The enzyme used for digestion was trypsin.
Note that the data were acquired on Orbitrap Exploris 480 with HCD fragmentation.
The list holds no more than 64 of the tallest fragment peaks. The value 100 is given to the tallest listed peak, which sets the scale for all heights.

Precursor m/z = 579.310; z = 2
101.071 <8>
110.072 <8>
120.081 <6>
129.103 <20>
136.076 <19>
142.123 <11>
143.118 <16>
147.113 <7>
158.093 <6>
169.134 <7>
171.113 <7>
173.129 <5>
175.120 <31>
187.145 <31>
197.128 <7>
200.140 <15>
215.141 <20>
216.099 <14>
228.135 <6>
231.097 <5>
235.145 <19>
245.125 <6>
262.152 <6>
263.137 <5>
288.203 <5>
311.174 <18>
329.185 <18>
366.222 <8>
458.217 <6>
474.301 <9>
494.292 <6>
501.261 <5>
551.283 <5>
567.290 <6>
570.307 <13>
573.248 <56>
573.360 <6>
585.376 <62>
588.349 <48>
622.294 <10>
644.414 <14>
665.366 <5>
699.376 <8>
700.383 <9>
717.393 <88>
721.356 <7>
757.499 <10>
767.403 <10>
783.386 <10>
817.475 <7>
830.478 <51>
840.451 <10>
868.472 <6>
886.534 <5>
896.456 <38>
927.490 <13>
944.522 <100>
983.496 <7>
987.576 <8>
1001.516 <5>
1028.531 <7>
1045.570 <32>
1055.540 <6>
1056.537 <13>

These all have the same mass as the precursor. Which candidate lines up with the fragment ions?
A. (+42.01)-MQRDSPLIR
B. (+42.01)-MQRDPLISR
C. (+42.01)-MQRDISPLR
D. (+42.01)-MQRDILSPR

B

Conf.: 99%
Ions assigned: 585.376 y5, 573.248 b4, 896.456 b7, 175.120 y1, 570.307 precursor-H2O++, 783.386 b6, 101.071 immonium Q, 983.496 b8, 158.093 y1-NH3, 458.217 b3, 245.125 y2-NH3, 868.472 a7, 262.152 y2
Apparently also in the isolation window: LTNLENSVIR (2+), giving 215.141 b2, 288.203 y2, 329.185 b3, 588.349 y5, 717.393 y6, 830.478 y7, 944.522 y8, 1045.570 y9